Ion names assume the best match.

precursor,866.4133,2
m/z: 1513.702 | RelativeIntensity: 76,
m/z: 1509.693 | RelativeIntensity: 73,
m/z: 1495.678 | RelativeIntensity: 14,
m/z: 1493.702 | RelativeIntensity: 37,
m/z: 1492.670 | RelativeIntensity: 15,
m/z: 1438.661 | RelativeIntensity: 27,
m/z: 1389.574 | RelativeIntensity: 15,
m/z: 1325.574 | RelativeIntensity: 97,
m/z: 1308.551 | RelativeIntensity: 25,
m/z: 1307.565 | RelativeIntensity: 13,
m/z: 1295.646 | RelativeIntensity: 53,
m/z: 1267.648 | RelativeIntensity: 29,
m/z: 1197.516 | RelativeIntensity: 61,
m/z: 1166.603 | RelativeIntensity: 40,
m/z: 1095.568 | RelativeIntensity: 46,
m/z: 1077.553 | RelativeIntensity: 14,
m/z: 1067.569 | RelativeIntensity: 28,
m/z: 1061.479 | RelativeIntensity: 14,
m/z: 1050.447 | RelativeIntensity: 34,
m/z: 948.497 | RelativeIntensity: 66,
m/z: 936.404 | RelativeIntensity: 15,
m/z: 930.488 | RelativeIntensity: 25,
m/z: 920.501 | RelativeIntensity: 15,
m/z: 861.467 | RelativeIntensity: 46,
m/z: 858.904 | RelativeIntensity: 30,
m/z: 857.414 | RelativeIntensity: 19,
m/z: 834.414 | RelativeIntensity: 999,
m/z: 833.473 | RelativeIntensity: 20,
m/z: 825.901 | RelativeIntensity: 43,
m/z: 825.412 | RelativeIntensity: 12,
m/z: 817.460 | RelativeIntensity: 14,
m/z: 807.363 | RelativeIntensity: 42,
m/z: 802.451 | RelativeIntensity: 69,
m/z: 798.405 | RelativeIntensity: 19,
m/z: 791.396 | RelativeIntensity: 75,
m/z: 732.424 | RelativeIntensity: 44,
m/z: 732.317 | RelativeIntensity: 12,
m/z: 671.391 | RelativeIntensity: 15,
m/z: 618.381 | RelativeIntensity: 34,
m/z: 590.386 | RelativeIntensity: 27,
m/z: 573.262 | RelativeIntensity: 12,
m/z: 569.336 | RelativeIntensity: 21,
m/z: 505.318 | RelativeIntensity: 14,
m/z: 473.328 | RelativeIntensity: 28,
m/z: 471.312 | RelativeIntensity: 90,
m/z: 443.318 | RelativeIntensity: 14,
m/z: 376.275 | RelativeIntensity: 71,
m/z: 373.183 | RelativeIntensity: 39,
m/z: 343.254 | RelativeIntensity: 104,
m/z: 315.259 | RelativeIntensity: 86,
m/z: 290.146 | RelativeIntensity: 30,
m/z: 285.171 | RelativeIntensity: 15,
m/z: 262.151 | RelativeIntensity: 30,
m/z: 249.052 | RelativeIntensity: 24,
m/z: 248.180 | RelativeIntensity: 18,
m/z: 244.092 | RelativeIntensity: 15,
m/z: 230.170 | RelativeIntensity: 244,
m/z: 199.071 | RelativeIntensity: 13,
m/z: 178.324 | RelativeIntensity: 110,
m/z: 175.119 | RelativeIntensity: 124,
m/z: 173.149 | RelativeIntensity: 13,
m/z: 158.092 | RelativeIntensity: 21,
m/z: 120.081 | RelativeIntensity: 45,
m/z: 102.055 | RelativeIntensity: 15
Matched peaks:
E immonium 102.055
F immonium 120.081
y1-NH3+ 158.092
y1+ 175.119
tag ion 230.170
y2+ 290.146
a1+ 315.259
b1+ 343.254
y3-CH4SO+ 373.183
a2+ 443.318
b2+ 471.312
y5-CH4SO+ 573.262
a3+ 590.386
b3+ 618.381
b4+ 732.424
y7-CH4SO+ 807.363
a5+ 833.473
parent-CH4SO++ 834.414
parent-H2O++ 857.414
b5+ 861.467
a6+ 920.501
b6-H2O+ 930.488
y8-CH4SO+ 936.404
b6+ 948.497
y9-CH4SO+ 1050.447
a7+ 1067.569
b7-H2O+ 1077.553
b7+ 1095.568
b8+ 1166.603
y10-CH4SO+ 1197.516
a9+ 1267.648
b9+ 1295.646
y11-CH4SO+ 1325.574
y11+ 1389.574
b11-CH4SO+ 1493.702
Peptide: (tmt)-IQFNESFAEM(ox)N(deam)R (99%)
Monoisotopic mass: 1730.8137 Da
Mass error: -0.9 ppm
Intensity explained: 74%
Bond coverage: 11 of 11
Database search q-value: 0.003
Taxon: Mus musculus

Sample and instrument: The sample analysed here came from Mus musculus. The peptides come from proteins digested with trypsin. The mass spectrometer used for acquisition was Orbitrap Fusion Lumos.